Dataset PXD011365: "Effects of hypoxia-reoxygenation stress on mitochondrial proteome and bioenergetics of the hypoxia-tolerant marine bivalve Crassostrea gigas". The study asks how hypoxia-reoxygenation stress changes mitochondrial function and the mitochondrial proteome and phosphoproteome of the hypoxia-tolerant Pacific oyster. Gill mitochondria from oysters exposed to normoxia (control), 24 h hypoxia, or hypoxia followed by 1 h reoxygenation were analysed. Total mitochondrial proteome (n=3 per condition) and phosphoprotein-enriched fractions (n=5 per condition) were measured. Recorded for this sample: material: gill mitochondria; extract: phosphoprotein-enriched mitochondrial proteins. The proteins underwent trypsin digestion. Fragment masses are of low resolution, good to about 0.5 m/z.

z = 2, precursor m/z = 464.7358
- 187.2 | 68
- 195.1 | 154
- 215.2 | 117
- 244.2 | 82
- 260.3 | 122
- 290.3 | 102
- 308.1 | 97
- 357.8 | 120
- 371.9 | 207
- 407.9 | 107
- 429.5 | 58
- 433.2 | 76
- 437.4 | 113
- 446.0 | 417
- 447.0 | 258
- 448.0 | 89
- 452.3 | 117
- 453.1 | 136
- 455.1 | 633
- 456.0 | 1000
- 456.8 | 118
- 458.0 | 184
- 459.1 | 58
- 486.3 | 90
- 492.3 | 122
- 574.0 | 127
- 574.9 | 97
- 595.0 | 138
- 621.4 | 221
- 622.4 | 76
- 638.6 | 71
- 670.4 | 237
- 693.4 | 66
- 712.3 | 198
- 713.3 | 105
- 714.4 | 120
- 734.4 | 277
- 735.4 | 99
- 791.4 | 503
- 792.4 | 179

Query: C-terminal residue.
Arginine, R.

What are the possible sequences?
HGLEVMSR (0.99)

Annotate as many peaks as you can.
b2 = 195.1 | y2-18 = 244.2 | b3-18 = 290.3 | b3 = 308.1 | b4 = 437.4 | parent-18(2+) = 456.0 | y4 = 492.3 | y5 = 621.4 | y5 isotope = 622.4 | y6 = 734.4 | y6 isotope = 735.4 | y7 = 791.4 | y7 isotope = 792.4

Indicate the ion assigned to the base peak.
m/z 456.0 is due to parent-18(2+), that is, the whole peptide after loss of water.